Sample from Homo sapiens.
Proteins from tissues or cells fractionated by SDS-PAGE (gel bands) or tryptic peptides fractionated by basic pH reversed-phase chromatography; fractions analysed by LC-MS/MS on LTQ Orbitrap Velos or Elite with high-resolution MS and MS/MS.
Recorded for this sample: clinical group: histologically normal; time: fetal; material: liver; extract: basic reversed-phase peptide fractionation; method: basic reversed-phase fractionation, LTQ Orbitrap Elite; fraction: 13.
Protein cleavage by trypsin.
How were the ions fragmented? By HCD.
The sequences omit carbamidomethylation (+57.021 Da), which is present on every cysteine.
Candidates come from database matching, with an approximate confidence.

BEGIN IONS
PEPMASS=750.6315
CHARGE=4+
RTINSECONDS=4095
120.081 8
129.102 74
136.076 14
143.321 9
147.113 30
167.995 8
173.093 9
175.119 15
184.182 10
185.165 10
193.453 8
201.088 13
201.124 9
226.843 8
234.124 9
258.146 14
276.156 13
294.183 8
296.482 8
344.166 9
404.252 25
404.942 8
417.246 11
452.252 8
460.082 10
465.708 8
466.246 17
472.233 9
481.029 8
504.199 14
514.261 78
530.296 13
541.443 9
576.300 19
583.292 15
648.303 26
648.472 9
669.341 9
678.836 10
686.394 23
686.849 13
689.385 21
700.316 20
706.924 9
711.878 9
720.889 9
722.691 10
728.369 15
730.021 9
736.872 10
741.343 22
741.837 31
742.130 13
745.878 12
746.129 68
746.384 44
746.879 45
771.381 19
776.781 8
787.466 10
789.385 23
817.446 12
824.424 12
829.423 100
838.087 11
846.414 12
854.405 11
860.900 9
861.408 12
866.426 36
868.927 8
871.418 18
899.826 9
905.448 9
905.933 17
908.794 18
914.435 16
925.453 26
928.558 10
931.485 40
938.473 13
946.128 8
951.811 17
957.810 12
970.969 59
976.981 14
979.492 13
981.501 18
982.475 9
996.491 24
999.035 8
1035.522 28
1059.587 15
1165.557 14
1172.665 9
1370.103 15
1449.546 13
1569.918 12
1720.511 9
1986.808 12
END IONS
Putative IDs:
1. ERIDTRNELESYAYSLKNQIGDKEK, probability 99%
Formula: C128H207N37O46
Calculated monoisotopic mass: 2998.4996 Da
Protein: Endoplasmic reticulum chaperone BiP (HSPA5, P11021)
Precursor neutral mass: 2998.497 Da
Matched peaks:
- 129.102: y1-H2O
- 136.076: Imm-Y
- 147.113: y1
- 201.124: int SL
- 258.146: y2-H2O
- 276.156: y2
- 404.252: y3
- 466.246: y8^2+
- 514.261: b4
- 530.296: y9^2+
- 576.300: y5
- 689.385: y6
- 711.878: y12^2+
- 728.369: b18^3+
- 746.129: precursor-H2O^4+
- 746.384: precursor-NH3^4+
- 789.385: b13^2+
- 817.446: y7
- 829.423: y21^3+
- 905.448: y23^3+
- 908.794: b23^3+
- 914.435: b15^2+
- 931.485: y8
- 951.811: b24^3+
- 970.969: b16^2+
- 996.491: b8-H2O
- 1059.587: y9
- 1172.665: y10